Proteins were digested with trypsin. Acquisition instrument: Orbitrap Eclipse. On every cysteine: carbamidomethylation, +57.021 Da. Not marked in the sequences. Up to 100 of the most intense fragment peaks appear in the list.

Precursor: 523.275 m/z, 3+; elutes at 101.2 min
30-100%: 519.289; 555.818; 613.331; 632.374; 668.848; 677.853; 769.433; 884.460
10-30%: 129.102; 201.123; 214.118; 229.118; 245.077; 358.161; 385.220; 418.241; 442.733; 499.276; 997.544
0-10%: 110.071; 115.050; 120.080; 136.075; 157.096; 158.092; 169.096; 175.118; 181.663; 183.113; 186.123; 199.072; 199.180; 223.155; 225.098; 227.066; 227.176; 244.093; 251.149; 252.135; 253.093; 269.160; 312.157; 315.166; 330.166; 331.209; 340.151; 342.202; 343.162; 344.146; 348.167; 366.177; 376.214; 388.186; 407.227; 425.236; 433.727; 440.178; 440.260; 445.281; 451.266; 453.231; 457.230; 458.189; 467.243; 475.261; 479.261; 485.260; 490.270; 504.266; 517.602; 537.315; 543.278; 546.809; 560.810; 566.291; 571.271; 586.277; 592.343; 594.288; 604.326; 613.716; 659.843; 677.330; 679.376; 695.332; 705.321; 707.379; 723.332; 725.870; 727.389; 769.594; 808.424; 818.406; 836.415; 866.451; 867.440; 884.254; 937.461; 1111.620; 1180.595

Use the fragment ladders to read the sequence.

Precursor m/z = 523.275, charge = 3+, neutral mass = 1566.803 Da.

y ladder from the C-terminus, baseline water + proton = 19.018:
y1 175.118: +156.100 = R
y? 331.209: +156.091 = a gap consistent with R, or G + V
y? 418.241: +87.032 = S
y? 519.289: +101.048 = T
y? 632.374: +113.085 = L/I
y? 769.433: +137.059 = H
y? 884.460: +115.027 = D
y? 997.544: +113.084 = L/I
Interval from the last y ion to the full peptide (MH+): 570.27 = a stretch that the mass alone does not identify

From the N-terminus, the b series, with one proton (1.007) as its origin:
b? 115.050: +114.043 = a gap consistent with N, or G + G
b? 214.118: +99.068 = V
b? 343.162: +129.044 = E
b? 458.189: +115.027 = D
b? 571.271: +113.082 = L/I

Putting the steps together: [114.043 Da]VEDLLDHLTS[156.091 Da]R. This is not a full sequence. Leu and Ile weigh the same, so both are written L.

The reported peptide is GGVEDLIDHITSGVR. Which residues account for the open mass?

Gap 114.043 -> GG (114.043)
Gap 156.091 -> GV (156.090)
The whole peptide comes to 1566.800 Da, against 1566.803 measured.

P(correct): 99%
Peak labels: imm H at 110.071; b2 at 115.050; int(GV-CO) at 129.102; int(GV) at 157.096; y1-NH3 at 158.092; y1 at 175.118; a3 at 186.123; int(LI-CO) at 199.180; int(VE-CO) at 201.123; b3 at 214.118; int(HI-CO) at 223.155; int(DH-CO) at 225.098; int(ED-H2O) at 227.066; int(LI) at 227.176; int(VE) at 229.118; int(ED) at 245.077; int(HI) at 251.149; int(DH) at 253.093; a4 at 315.166; y3 at 331.209; int(EDL-H2O) at 340.151; int(DLI) at 342.202; b4 at 343.162; int(VED) at 344.146; int(EDL) at 358.161; int(IDH) at 366.177; y7-H2O(2+) at 376.214; y7(2+) at 385.220; y4 at 418.241; y8-H2O(2+) at 433.727; b5-H2O at 440.178; y8(2+) at 442.733; int(VEDL) at 457.230; b5 at 458.189; int(LIDH) at 479.261; y13(3+) at 485.260; y9-H2O(2+) at 490.270; y9(2+) at 499.276; y14(3+) at 504.266; parent-NH3(3+) at 517.602; y5 at 519.289; a6 at 543.278; y10-H2O(2+) at 546.809; y10(2+) at 555.818; b6 at 571.271; y11-H2O(2+) at 604.326; y11(2+) at 613.331; y6 at 632.374; y12-H2O(2+) at 668.848; y12(2+) at 677.853; y13(2+) at 727.389; y7 at 769.433; y8-H2O at 866.451; y8-NH3 at 867.440; y8 at 884.460; y9 at 997.544